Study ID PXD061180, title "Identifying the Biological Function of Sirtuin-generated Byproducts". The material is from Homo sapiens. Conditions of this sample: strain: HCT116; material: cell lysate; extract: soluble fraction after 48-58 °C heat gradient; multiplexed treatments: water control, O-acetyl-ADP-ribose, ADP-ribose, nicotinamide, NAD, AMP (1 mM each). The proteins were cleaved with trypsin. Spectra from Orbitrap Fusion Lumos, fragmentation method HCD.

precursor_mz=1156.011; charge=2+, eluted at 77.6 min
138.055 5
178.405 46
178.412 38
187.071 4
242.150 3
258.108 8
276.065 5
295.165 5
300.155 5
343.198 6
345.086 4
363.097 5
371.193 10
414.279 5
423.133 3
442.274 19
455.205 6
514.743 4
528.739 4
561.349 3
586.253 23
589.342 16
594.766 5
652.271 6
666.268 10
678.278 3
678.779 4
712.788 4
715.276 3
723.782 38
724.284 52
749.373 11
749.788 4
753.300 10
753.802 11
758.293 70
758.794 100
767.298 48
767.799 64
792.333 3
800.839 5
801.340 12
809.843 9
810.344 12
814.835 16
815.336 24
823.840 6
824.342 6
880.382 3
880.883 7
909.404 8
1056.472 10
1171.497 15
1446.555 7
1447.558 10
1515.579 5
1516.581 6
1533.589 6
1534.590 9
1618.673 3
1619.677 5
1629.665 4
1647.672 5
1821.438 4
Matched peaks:
295.165	y2 +IY
442.274	b1 +[TMTpro]-H
589.342	b2 +F
749.373	b3 +C[Carbamidomethyl]
909.404	b4 +C[Carbamidomethyl]
1056.472	b5 +F
1171.497	b6 +D
1446.555	b8 +C[Carbamidomethyl]D
723.782	b8^2
1533.589	b9 +S
767.298	b9^2
823.840	b10^2 +I
880.382	b11^2 +L
1515.579	b9-H2O
758.293	b9-H2O^2
814.835	b10-H2O^2
414.279	a1
561.349	a2
242.150	internal LAG
258.108	internal AGE
300.155	internal GEI
345.086	internal C[Carbamidomethyl]DS-H2O
363.097	internal C[Carbamidomethyl]DS
371.193	internal LAGE
423.133	internal C[Carbamidomethyl]FD
724.284	b8^2 isotope
758.794	b9-H2O^2 isotope
767.799	b9^2 isotope
815.336	b10-H2O^2 isotope
824.342	b10^2 isotope
880.883	b11^2 isotope
1447.558	b8 isotope
1516.581	b9-H2O isotope
1534.590	b9 isotope
Peptide: [TMTpro]-HFC[Carbamidomethyl]C[Carbamidomethyl]FDC[Carbamidomethyl]DSILAGEIY, very strong
Modified residues: a TMTpro tag on the N-terminus, carbamidomethylation on C3, carbamidomethylation on C4 and carbamidomethylation on C7
Molecular formula: C95[13C]7H148N22[15N]2O31S3
Intensity explained: 70%
Backbone bonds with an ion: 11 of 15
Species: Homo sapiens
Precursor neutral mass: 2310.007 Da
Order not fixed by the main ion series: C7-D8, A12-E14, I15-Y16